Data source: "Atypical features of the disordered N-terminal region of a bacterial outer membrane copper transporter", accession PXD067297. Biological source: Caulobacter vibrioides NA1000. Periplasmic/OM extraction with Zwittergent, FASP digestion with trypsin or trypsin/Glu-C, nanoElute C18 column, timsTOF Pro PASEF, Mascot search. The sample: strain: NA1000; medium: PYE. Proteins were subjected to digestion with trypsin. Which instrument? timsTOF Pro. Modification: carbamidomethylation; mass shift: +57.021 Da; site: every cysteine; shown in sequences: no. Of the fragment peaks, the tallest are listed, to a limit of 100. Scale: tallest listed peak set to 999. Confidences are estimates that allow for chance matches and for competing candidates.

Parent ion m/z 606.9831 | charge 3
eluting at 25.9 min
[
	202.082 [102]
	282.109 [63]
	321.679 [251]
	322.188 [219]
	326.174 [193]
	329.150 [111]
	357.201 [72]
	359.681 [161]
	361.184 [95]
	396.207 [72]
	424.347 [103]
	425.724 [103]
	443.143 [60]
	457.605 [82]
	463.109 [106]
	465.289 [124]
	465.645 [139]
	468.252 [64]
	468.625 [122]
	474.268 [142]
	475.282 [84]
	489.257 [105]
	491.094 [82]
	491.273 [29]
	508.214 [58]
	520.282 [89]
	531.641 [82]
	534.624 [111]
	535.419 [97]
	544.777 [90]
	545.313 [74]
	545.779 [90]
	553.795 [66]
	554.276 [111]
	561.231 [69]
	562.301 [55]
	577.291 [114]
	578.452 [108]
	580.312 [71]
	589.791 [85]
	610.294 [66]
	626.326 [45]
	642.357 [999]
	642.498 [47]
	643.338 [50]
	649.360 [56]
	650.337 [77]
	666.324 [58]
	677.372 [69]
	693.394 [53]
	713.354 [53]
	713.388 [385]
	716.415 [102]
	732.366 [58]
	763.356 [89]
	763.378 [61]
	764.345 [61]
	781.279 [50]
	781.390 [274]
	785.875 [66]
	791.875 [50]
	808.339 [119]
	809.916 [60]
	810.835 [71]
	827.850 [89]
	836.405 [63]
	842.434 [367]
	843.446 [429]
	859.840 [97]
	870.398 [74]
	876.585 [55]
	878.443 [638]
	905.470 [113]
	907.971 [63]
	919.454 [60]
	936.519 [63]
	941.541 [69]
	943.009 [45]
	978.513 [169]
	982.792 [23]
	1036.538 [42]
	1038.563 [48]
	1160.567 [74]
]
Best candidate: SNPKAPADPVEAPAIDAR, 0.99
Modified residues: none
Elemental formula: C78H127N23O27
Precursor error: +0.2 ppm
Explained intensity: 44%
Bonds covered: 10 of 17
Protein match: Biotin carboxyl carrier protein of acetyl-CoA carboxylase (CCNA_01960, A0A0H3C9I8)
Location: 2-19
Protein's organism: Caulobacter vibrioides
Fragment annotation: [(202.082, "b2"), (282.109, "b3-NH3"), (321.679, "y6++"), (326.174, "PVE internal"), (357.201, "y7++"), (361.184, "y3"), (474.268, "y4"), (489.257, "b10++"), (544.777, "b11-H2O++"), (545.313, "y5"), (577.291, "y11++"), (580.312, "PKAPAD internal"), (642.357, "y6"), (713.388, "y7"), (763.378, "b8-H2O"), (764.345, "b8-NH3"), (781.390, "b8"), (842.434, "y8"), (878.443, "b9"), (1038.563, "y10"), (1160.567, "b12-NH3")]